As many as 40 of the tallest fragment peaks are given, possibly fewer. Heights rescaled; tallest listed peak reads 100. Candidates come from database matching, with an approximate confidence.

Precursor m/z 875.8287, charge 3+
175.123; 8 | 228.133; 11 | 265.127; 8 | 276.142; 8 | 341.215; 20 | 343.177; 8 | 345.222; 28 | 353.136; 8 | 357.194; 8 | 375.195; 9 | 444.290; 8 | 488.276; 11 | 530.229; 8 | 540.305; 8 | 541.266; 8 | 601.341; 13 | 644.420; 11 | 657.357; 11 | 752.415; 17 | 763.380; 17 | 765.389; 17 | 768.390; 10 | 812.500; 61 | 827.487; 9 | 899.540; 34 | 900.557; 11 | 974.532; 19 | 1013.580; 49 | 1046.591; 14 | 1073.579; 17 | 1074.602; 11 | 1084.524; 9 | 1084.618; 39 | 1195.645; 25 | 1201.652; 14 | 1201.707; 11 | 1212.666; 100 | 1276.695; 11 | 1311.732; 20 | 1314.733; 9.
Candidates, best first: {"LKSVDNGIFVQLVQANSPASLVGLR": "very strong"}
PTMs: none
Elemental formula: C117H197N33O35
Theoretical neutral mass: 2624.4650 Da
Explained intensity: 65%
Bond coverage: 13 of 24
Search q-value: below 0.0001
Precursor neutral mass: 2624.464 Da
Order not fixed by the main ion series: L1-N6, G7-F9, P18-A19, S20-L21, G23-R25
Fragment annotation: 345.222 y3 +GLR, 444.290 y4 +V, 644.420 y6 +SL, 812.500 y8 +PA, 899.540 y9 +S, 1013.580 y10 +N, 1084.618 y11 +A, 1212.666 y12 +Q, 1311.732 y13 +V, 657.357 b6, 974.532 b9 +GIF, 1073.579 b10 +V, 1201.652 b11 +Q, 601.341 b11^2, 1314.733 b12 +L, 1195.645 y12-17, 228.133 internal-VQ

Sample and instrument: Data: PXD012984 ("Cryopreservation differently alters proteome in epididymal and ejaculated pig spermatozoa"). The sample was obtained from Sus scrofa domesticus. The sample: material: spermatozoa. The protease used was trypsin. MS used: TripleTOF 5600.